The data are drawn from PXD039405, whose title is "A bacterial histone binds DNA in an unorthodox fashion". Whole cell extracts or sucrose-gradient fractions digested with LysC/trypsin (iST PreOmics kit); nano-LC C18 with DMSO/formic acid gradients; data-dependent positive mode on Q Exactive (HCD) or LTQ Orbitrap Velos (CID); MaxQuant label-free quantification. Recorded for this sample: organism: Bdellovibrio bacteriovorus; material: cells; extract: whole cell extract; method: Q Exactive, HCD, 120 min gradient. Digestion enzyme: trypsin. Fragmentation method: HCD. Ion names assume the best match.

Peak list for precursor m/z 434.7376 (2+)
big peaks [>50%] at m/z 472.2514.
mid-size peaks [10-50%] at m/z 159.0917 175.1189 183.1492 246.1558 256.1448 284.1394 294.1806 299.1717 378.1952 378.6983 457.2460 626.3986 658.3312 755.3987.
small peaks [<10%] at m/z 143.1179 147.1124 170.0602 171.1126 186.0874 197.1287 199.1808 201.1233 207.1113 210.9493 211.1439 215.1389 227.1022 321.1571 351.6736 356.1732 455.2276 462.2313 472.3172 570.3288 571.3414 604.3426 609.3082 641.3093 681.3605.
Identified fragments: 175.1189 [y1+], 246.1558 [y2+], 472.2514 [y4+], 658.3312 [y5+], 378.1952 [y6++], 211.1439 [b2+], 455.2276 [y4-NH3+], 641.3093 [y5-NH3+], 321.1571 [y5-NH3++], 183.1492 [a2+], 227.1022 [PE internal], 256.1448 [PW-CO internal], 284.1394 [PW internal], 159.0917 [immonium W]
Possible sequences:
#1 IPWPEAR - 0.99
Mods: none; Chemical formula: C41H61N11O10; Precursor error: +0.4 ppm; Share of listed intensity explained: 59%; Backbone bonds with an ion: 5 of 6; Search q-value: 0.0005; Protein match: Histidinol phosphatase (B9G79_12615, A0A1Z3NA45); Position in protein: 250-256; Neutral mass: 867.461 Da; Order taken from the database: P4-E5